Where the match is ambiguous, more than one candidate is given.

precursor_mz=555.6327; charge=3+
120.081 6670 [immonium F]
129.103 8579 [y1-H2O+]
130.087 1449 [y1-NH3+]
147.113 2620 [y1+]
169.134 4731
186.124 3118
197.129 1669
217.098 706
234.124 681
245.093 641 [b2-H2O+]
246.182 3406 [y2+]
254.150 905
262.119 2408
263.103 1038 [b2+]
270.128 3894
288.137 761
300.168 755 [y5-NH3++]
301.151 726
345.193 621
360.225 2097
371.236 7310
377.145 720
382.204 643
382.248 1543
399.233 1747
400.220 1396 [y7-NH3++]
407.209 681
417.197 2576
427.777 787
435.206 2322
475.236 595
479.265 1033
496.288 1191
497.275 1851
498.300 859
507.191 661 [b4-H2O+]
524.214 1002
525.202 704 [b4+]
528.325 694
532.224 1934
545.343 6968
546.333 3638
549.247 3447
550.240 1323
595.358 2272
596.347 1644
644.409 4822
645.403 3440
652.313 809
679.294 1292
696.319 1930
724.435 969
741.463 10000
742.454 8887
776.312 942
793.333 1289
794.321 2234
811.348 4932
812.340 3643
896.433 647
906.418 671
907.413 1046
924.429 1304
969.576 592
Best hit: FDFDPLISISPWVK isolated at M+1
Posterior probability: 0.45
Precursor neutral mass: 1663.876 Da (M+1 peak)

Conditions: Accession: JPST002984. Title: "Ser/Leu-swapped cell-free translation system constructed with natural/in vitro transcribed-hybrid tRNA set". Sample conditions: organism: none (cell-free translation system, Escherichia coli components); material: cell-free translation products (peptides). The protease here was trypsin. Data were collected with HCD fragmentation on Q Exactive.